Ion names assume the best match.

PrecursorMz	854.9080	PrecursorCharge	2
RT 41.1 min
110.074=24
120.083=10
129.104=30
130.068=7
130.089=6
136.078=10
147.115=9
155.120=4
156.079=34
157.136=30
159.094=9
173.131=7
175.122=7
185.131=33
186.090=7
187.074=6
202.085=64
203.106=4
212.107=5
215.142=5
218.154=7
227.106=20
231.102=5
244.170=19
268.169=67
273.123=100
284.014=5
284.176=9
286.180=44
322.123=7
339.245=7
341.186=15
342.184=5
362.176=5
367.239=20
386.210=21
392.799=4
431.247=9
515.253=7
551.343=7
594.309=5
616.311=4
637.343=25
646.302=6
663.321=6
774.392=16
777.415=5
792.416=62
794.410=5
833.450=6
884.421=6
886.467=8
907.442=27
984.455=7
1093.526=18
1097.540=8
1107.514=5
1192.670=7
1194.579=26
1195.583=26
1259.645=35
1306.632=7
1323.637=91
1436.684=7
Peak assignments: 110.074 (imm. H) | 120.083 (imm. F) | 136.078 (imm. Y) | 156.079 (y1) | 157.136 (internal AL-CO) | 159.094 (imm. W) | 185.131 (internal AL) | 186.090 (internal NA) | 202.085 (b2) | 203.106 (internal ET-CO) | 231.102 (internal ET) | 273.123 (b3) | 284.176 (y2) | 362.176 (internal PTY) | 386.210 (b4) | 431.247 (y3) | 515.253 (b5) | 594.309 (y4) | 637.343 (internal PTYFK) | 792.416 (y6) | 907.442 (y7) | 1093.526 (y8) | 1194.579 (y9) | 1195.583 (y9 iso1)
Possible identities:
1. SNALETWDPTYFKH 99%
Modifications: none; Monoisotopic mass: 1707.7893 Da; Explained intensity: 51%; Bonds covered: 11 of 13; Source protein: P2X purinoceptor 6 (P2RX6, O15547); Taxon: Homo sapiens; Neutral mass: 1707.801 Da; Residues whose order the peaks leave open: S1-N2, P9-T10

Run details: Source species: Homo sapiens. The peptide ions were fragmented by HCD.